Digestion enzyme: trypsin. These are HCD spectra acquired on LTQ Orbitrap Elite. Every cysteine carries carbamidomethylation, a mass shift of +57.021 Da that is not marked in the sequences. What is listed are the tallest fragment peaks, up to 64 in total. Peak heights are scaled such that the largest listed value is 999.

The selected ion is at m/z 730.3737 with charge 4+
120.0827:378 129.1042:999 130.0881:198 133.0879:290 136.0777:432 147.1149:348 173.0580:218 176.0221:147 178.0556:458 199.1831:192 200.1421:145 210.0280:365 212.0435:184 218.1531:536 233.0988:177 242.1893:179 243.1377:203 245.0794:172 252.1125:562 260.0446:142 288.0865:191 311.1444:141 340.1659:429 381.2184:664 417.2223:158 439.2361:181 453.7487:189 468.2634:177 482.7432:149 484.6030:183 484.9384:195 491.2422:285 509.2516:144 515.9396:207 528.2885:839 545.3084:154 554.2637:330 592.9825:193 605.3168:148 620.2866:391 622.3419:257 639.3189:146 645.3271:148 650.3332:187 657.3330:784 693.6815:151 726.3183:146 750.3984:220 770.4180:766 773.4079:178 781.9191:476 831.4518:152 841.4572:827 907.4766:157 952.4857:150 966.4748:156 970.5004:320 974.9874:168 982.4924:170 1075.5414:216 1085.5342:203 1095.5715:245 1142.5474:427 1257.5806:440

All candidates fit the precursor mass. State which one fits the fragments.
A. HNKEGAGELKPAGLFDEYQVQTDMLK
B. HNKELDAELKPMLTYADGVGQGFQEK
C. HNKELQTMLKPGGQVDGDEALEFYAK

(C)
b and y ions matched to peaks: 4 for A, 5 for B and 22 for C.

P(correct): 90%
What each peak is:
  120.0827 Imm-F
  129.1042 y1-18
  130.0881 y1-17
  136.0777 Imm-Y
  147.1149 y1
  173.0580 internal DG
  200.1421 y2-18
  218.1531 y2
  233.0988 internal TM
  242.1893 internal LK
  243.1377 internal EL
  245.0794 internal DE
  252.1125 b2
  288.0865 internal DGD
  311.1444 internal FY
  340.1659 internal PGGQ
  381.2184 y3
  417.2223 b7-18^2+
  439.2361 internal PGGQV
  482.7432 b8-18^2+
  491.2422 b4-18
  509.2516 b4
  528.2885 y4
  554.2637 internal PGGQVD
  592.9825 b16^3+
  605.3168 b5-17
  620.2866 y11-18^2+
  622.3419 b5
  639.3189 y5-18
  650.3332 b18^3+
  657.3330 y5
  750.3984 b6
  770.4180 y6
  773.4079 b14-17^2+
  781.9191 b14^2+
  831.4518 b15^2+
  841.4572 y7
  952.4857 y8-18
  966.4748 b18-17^2+
  970.5004 y8
  974.9874 b18^2+
  982.4924 b8
  1085.5342 y9
  1095.5715 b9
  1142.5474 y10
  1257.5806 y11